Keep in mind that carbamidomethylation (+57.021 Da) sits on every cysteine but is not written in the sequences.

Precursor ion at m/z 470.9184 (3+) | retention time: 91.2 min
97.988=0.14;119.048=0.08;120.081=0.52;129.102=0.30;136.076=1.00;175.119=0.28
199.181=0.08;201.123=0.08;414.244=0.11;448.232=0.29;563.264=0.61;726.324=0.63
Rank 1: TKLGATLYDCIR (confidence 0.90)
Elemental formula: C61H103N17O19S | Monoisotopic mass: 1409.7337 Da | Cleavages seen: 4 of 11 | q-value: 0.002 | Protein: arginine kinase (CELE_W10C8.5, O45011) | Taxon: Caenorhabditis elegans | Neutral mass: 1409.733 Da | Order not fixed by the main ion series: T1-L7, C10-I11
Ions assigned: 136.076: immonium Y; 175.119: y1+; 448.232: y3+; 563.264: y4+; 726.324: y5+

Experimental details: The biological source of the sample is Caenorhabditis elegans. Sample details: material: whole animals, neuronal proteins labelled by TurboID; genotype: pan-neuronal pkc-1(A160E) gain of function; pan-neuronal TurboID; time: young adult; extract: streptavidin-enriched proteins, total peptides. Proteolysis: trypsin. Measured on Q Exactive HF (HCD).